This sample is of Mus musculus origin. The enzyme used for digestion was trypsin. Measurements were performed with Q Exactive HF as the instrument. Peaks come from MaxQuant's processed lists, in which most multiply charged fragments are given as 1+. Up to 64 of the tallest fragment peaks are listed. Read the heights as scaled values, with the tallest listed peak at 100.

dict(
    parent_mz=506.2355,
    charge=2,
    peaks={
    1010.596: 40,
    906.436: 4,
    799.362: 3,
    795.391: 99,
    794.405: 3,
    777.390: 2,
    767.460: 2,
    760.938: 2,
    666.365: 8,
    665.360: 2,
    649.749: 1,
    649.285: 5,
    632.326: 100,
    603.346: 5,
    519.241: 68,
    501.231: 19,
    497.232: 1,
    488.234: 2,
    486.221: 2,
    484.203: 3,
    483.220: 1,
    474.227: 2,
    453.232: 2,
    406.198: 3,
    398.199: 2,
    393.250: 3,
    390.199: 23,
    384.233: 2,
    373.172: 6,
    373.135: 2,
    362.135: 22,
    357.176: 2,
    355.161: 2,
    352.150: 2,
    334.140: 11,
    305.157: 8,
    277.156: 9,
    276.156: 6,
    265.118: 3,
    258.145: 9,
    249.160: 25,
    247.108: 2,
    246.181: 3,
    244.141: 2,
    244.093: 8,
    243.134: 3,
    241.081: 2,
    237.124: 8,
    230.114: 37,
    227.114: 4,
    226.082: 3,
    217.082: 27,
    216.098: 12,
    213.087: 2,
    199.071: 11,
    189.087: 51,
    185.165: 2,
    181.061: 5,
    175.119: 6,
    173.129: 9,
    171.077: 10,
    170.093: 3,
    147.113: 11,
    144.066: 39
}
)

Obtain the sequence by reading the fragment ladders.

Neutral precursor mass: 1010.456 Da, from m/z 506.2355 at charge 2+.

y series from the C-terminal end, starting value H2O + H+ (19.018):
y1 147.113: +128.095 = K
y2 276.156: +129.043 = E
y3 390.199: +114.043 = N
y4 519.241: +129.042 = E
y5 632.326: +113.085 = L/I
y6 795.391: +163.065 = Y
Intact peptide (MH+) less the final y ion: 216.07 = a mass that would fit D + T, or E + S

What the steps support is (216.07 Da)YLENEK; they leave the rest open. I and L are not distinguished.

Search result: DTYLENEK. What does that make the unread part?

The gap of 216.07 is DT, calculated 216.075.
Its calculated mass is 1010.456 Da, and the precursor gives 1010.456.

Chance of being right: 99%
Peak annotations:
  147.113 y1
  276.156 y2
  390.199 y3
  519.241 y4
  632.326 y5
  795.391 y6
  398.199 y6++
  217.082 b2
  258.145 y2-H2O
  373.172 y3-NH3
  501.231 y4-H2O
  199.071 b2-H2O
  362.135 b3-H2O
  189.087 a2
  352.150 a3
  497.232 precursor-H2O++
  216.098 EN-CO internal
  226.082 EN-H2O internal
  237.124 TY-CO internal
  243.134 LE internal
  244.093 EN internal
  247.108 TY-H2O internal
  249.160 YL-CO internal
  265.118 TY internal
  277.156 YL internal
  357.176 LEN internal
  373.135 ENE internal
  406.198 YLE internal
  486.221 LENE internal